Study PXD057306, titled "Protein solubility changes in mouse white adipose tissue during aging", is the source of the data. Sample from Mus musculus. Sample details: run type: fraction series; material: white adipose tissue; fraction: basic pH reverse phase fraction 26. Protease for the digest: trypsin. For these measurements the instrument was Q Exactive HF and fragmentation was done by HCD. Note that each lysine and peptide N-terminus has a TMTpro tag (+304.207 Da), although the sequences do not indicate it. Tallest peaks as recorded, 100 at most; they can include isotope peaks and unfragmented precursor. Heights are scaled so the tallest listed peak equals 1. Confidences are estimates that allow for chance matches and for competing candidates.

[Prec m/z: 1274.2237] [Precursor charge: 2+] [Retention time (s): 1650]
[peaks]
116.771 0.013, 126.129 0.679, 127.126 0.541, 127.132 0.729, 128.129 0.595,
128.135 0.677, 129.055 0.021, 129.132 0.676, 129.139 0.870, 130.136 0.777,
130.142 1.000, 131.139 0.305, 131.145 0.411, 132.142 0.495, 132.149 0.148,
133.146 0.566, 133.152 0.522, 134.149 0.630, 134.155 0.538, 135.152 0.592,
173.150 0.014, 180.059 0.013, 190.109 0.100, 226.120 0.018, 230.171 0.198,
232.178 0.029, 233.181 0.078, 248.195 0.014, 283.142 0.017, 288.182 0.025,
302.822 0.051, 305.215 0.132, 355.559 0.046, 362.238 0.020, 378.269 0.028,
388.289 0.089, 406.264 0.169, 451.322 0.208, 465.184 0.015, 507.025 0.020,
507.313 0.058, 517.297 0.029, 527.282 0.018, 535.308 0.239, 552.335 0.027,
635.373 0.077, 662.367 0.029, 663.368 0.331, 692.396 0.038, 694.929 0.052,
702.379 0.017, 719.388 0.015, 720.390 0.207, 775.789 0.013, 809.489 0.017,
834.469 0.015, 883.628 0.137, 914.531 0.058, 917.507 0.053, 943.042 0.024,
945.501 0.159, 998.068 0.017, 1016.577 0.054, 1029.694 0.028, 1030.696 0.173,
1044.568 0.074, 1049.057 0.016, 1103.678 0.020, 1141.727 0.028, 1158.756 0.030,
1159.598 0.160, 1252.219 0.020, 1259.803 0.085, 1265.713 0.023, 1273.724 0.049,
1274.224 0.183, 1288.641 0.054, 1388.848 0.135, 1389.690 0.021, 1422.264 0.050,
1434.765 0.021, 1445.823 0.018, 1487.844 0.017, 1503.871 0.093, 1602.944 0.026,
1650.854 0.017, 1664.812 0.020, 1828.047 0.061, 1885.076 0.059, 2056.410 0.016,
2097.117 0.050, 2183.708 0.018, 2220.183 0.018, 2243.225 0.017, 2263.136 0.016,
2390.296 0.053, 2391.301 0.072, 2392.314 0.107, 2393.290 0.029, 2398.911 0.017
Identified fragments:
y1	451.322
y2	883.628
y3	1030.696
y4	1158.756
y5	1259.803
y6	1388.848
y7	1503.871
y8	1602.944
y10	1828.047
y10²⁺	914.531
y11	1885.076
y11²⁺	943.042
b1	406.264
b2	535.308
b3	663.368
b4	720.390
b6	945.501
b7	1044.568
b8	1159.598
b9	1288.641
b10	1389.690
b12	1664.812
b13	2097.117
b13²⁺	1049.057
y4-NH3	1141.727
y12-H2O²⁺	998.068
b2-H2O	517.297
b4-H2O	702.379
a1	378.269
a2	507.313
a3	635.373
a4	692.396
a6	917.507
a7	1016.577
precursor-NH3²⁺	1265.713
precursor²⁺	1274.224
internal PQ	226.120
internal QGP	283.142
internal TQFK	809.489
whole tag	305.215
reporter ion	126.129
reporter ion	127.126
reporter ion	127.132
reporter ion	128.129
reporter ion	128.135
reporter ion	129.132
reporter ion	129.139
reporter ion	130.136
reporter ion	130.142
reporter ion	131.139
reporter ion	131.145
reporter ion	132.142
reporter ion	132.149
reporter ion	133.146
reporter ion	133.152
reporter ion	134.149
reporter ion	134.155
reporter ion	135.152
Putative IDs:
- TEQGPQVDETQFKK (secure, 99%)
Calculated mass: 2546.4162 Da; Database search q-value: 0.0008; Protein match: Aldehyde dehydrogenase, mitochondrial (Aldh2, P47738); Position in protein: 358-371; Order taken from the database: P5-Q6